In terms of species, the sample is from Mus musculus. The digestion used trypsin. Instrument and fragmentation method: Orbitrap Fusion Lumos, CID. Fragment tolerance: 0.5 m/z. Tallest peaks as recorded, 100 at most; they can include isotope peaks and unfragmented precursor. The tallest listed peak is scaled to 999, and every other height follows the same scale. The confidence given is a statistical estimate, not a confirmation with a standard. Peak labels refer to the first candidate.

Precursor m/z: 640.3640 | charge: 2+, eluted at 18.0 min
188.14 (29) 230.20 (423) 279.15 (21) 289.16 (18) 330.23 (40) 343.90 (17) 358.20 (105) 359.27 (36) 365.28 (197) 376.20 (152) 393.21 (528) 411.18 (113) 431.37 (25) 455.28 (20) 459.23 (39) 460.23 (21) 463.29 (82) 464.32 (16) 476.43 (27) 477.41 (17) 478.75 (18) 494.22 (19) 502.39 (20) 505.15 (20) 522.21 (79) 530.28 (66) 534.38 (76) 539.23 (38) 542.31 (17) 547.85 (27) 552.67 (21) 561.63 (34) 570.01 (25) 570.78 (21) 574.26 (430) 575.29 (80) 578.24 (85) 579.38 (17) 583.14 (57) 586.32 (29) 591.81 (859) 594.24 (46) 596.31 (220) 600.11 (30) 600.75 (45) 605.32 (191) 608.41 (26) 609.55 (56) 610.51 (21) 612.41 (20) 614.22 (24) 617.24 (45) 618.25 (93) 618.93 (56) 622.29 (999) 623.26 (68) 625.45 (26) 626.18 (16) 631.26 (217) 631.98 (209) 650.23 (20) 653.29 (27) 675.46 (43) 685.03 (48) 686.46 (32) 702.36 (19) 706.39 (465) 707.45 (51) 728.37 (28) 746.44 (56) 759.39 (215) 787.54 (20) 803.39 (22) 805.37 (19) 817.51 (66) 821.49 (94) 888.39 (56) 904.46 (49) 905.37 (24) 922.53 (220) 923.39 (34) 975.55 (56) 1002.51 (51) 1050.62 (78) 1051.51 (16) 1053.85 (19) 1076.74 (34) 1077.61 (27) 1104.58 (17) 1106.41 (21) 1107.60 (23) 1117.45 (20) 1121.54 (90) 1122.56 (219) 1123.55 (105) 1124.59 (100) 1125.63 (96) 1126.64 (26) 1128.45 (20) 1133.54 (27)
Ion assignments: 376.20 (y(1)), 463.29 (y(2)), 534.38 (y(3)), 605.32 (y(4)), 706.39 (y(5)), 821.49 (y(6)), 411.18 (y(6) 2+), 922.53 (y(7)), 358.20 (b(1)), 459.23 (b(2)), 574.26 (b(3)), 675.46 (b(4)), 746.44 (b(5)), 817.51 (b(6)), 803.39 (y(6)-H2O), 728.37 (b(5)-H2O), 330.23 (a(1)), 631.26 (precursor-H2O 2+), 464.32 (y(2) iso1), 575.29 (b(3) iso1), 707.45 (y(5) iso1), 923.39 (y(7) iso1)
Best hit: [TMT6plex]-QTDTAASK[TMT6plex], 99%
Elemental formula: C48[13C]8H96N12[15N]2O19; Monoisotopic mass: 1278.7185 Da; Precursor mass error: -4.0 ppm; Matched intensity: 29%; Bonds covered: 7 of 7; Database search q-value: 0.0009